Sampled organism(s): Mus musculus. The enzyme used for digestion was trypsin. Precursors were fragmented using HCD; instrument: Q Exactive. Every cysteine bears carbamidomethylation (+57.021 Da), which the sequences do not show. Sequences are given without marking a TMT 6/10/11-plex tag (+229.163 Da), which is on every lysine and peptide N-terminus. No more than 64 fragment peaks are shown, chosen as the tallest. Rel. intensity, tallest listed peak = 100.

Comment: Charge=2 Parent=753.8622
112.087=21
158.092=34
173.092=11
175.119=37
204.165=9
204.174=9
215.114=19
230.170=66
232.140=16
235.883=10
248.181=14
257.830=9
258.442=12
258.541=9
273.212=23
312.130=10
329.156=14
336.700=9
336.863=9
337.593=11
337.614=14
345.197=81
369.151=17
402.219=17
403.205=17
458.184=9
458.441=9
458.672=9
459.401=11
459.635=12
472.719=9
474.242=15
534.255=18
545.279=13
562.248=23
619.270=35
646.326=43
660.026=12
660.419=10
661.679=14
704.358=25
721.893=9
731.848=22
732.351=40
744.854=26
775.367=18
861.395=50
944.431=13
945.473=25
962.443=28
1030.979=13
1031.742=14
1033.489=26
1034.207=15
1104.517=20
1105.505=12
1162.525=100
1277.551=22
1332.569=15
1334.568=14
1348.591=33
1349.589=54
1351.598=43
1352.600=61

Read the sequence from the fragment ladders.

Charge 2+ and m/z 753.8622 put the neutral mass of the precursor at 1505.710 Da.

The y ladder begins at 19.018 (water plus a proton) and is read from the C-terminus:
y1 175.119: +156.101 = R
y2 232.140: +57.021 = G
y4 403.205: +171.065 = possibly G + N
y5 474.242: +71.037 = A
y6 545.279: +71.037 = A
y7 646.326: +101.047 = T
y8 775.367: +129.041 = E
y10 945.473: +170.106 = possibly A + V, or G + L/I
y11 1105.505: +160.032 = C(+57.02)
y12 1162.525: +57.020 = G
Mass difference, last y ion to MH+: 344.19 = D with the terminal +229.16

b-ion series, N-terminus onward, starting at 1.007 (a proton):
b1 345.197: +344.190 = D with the terminal +229.16
b2 402.219: +57.022 = G
b3 562.248: +160.029 = C(+57.02)
b4 619.270: +57.022 = G
b5 732.351: +113.081 = L/I
b6 861.395: +129.044 = E
b7 962.443: +101.048 = T
b8 1033.489: +71.046 = A
b9 1104.517: +71.028 = A

Result: DGCGLETAA[171.065 Da]GR, incomplete where a mass is shown. L is written for L/I.

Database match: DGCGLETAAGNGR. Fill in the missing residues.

Gap 171.065 -> GN (171.064)
Total: 1505.710 Da calculated, 1505.710 Da from the precursor.

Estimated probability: 99%
Marked peaks:
1162.525,y12
345.197,b1
230.170,cleaved tag
861.395,b6
646.326,y7
732.351,b5
175.119,y1
619.270,b4
158.092,y1-17
962.443,b7
744.854,precursor-18^2
1033.489,b8
945.473,y10
704.358,a5
562.248,b3
112.087,imm. R-17
1104.517,b9
215.114,y2-17
775.367,y8
534.255,a3
402.219,b2
403.205,y4
232.140,y2
474.242,y5
329.156,y3-17
944.431,b7-18
545.279,y6
1105.505,y11
173.092,internal-TA